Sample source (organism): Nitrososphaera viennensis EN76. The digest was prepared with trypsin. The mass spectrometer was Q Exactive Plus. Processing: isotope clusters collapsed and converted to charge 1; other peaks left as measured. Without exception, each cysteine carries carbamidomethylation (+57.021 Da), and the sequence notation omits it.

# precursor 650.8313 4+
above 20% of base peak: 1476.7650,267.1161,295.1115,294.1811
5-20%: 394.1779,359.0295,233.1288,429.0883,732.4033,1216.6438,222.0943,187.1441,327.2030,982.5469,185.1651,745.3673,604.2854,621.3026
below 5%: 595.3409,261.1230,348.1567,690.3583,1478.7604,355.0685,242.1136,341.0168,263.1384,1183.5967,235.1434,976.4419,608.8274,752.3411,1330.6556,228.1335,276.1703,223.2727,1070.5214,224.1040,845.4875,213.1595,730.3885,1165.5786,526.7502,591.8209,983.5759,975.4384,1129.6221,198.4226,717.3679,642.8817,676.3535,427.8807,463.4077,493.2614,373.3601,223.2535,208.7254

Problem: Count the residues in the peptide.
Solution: 22 residues in total.

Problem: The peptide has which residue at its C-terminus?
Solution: Lysine, K.

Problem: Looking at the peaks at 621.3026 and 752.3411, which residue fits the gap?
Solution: The step is 131.0385; methionine (M) has residue mass 131.0405 and matches it.

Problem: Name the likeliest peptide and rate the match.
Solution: MYVINMGTTIPYSFHLHSTIFK (confidence 0.99)

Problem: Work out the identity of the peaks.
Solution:
- y12, 1476.77
- a2, 267.12
- b2, 295.11
- y2, 294.18
- b3, 394.18
- int. PY-CO, 233.13
- y6, 732.40
- y10, 1216.64
- int. VIN, 327.20
- y8, 982.55
- int. VI-CO, 185.17
- int. PYSFHL, 745.37
- b5-NH3, 604.29
- b5, 621.30
- y5, 595.34
- int. PY, 261.12
- int. PYS, 348.16
- y11^2+, 690.36
- int. YV, 263.14
- int. YV-CO, 235.14
- y10^2+, 608.83
- b6, 752.34
- int. IN, 228.13
- y2-H2O, 276.17
- y7, 845.49
- int. VI, 213.16
- y9, 1129.62